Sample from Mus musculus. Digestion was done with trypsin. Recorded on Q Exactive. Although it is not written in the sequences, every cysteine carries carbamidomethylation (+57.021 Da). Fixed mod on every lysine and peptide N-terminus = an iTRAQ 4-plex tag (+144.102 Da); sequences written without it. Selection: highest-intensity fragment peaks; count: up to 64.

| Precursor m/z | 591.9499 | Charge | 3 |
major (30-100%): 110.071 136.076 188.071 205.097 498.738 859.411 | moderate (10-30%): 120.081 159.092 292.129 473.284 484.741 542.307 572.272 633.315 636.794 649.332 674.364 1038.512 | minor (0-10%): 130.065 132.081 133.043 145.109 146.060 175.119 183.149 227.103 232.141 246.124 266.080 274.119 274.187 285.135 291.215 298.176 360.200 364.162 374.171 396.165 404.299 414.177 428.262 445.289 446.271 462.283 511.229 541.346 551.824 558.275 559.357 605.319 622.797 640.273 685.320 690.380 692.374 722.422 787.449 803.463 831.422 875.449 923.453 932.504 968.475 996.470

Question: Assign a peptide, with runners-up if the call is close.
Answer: SQLCPEHFEPLSW
ID confidence: 99%

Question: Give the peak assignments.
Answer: {"205.097": "y1", "292.129": "y2", "232.141": "b1", "360.200": "b2", "473.284": "b3", "633.315": "b4", "859.411": "b6", "996.470": "b7", "498.738": "b7^2", "572.272": "b8^2", "636.794": "b9^2", "685.320": "b10^2", "274.119": "y2-H2O", "445.289": "a3", "605.319": "a4", "968.475": "a7", "227.103": "internal PE", "285.135": "internal HF", "298.176": "internal PLS", "364.162": "internal PEH", "374.171": "internal FEP", "396.165": "internal EHF-H2O", "414.177": "internal EHF", "511.229": "internal PEHF", "640.273": "internal PEHFE", "110.071": "immonium H", "120.081": "immonium F", "133.043": "immonium C(cam)", "159.092": "immonium W", "145.109": "intact tag"}

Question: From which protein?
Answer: B box and SPRY domain-containing protein (Bspry, Q80YW5), residues 67 to 79.

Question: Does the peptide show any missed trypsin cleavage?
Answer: None were missed.